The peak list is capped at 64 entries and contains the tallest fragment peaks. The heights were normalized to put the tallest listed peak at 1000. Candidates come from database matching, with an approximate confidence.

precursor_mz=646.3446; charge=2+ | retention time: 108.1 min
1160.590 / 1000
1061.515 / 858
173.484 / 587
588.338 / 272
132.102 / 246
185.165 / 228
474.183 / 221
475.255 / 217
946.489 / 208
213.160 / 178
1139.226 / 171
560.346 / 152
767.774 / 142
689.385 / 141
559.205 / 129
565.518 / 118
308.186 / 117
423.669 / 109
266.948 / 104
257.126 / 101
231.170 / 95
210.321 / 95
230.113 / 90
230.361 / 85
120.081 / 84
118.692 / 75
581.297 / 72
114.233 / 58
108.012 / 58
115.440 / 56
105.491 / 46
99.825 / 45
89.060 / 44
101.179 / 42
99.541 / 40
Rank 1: VLFDITQEDVL - 99%
Modifications: none
Chemical formula: C59H94N12O20
Theoretical neutral mass: 1290.6707 Da
Error: +3.0 ppm
Matched intensity: 63%
Protein match: Beta-alanine-activating enzyme (AASDH, Q4L235)
Protein positions: 224-234
Stretches of unproven order: V1-L2, F3-D4, Q7-E8
Fragment annotation: 120.081 immonium F, 132.102 y1, 185.165 a2, 213.160 b2, 230.113 internal TQ, 231.170 y2, 474.183 internal TQED, 475.255 b4, 560.346 a5, 588.338 b5, 689.385 b6, 946.489 b8, 1061.515 b9, 1160.590 b10

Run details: The sample was prepared from Homo sapiens. The sample: run type: fraction series; strain: SK-N-MC expressing HLA-A*02:01; material: cells; health: Ewing sarcoma; treatment: untreated; extract: HLA class I peptides (bb7.2 immunoprecipitation); fraction: 6. Prep note: protease digestion skipped. Acquisition was done on Orbitrap Fusion.